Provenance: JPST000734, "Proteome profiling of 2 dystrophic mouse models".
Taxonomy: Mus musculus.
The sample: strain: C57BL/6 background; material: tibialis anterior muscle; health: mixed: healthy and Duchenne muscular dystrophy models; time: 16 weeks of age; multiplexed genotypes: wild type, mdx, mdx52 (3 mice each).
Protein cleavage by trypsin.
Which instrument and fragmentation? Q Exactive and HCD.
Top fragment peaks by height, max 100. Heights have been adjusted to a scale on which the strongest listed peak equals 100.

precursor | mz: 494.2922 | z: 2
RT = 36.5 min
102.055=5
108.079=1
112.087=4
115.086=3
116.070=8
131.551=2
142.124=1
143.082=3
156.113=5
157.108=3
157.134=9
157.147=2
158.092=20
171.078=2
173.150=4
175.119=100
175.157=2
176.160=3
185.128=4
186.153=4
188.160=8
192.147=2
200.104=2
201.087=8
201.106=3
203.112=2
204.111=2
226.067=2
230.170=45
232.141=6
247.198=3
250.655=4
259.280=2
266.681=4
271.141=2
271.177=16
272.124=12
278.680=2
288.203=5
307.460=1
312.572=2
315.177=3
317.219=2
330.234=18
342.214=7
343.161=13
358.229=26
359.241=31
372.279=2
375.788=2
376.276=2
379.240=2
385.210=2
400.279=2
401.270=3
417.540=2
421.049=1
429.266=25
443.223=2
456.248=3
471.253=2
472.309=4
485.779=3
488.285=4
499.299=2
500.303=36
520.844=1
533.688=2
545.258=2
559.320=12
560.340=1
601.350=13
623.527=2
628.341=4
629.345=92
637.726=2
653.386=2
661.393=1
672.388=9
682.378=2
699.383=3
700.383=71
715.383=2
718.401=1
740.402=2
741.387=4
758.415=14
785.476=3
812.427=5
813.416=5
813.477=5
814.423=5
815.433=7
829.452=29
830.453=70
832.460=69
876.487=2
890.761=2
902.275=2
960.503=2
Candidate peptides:
  (tmt)-QAAEAIR (very strong, 99%)
Calculated mass: 986.5712 Da; Matched intensity: 63%; Backbone bonds with an ion: 6 of 6; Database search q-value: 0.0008
Peak annotations: {"102.055": "imm. E", "112.087": "imm. R-NH3", "115.086": "AA-CO internal", "143.082": "AA internal", "157.108": "y1-H2O", "157.134": "AI-CO internal", "158.092": "y1-NH3", "175.119": "y1", "185.128": "AI internal", "201.087": "AE internal", "230.170": "cleaved tag", "271.177": "y2-NH3", "272.124": "AAE internal", "288.203": "y2", "330.234": "a1", "342.214": "y3-NH3", "343.161": "AAEA internal", "358.229": "b1", "359.241": "y3", "385.210": "AEAI internal", "401.270": "a2", "429.266": "b2", "471.253": "y4-NH3", "472.309": "a3", "485.779": "precursor-NH3^2", "488.285": "y4", "500.303": "b3", "559.320": "y5", "601.350": "a4", "629.345": "b4", "672.388": "a5", "682.378": "b5-H2O", "700.383": "b5"}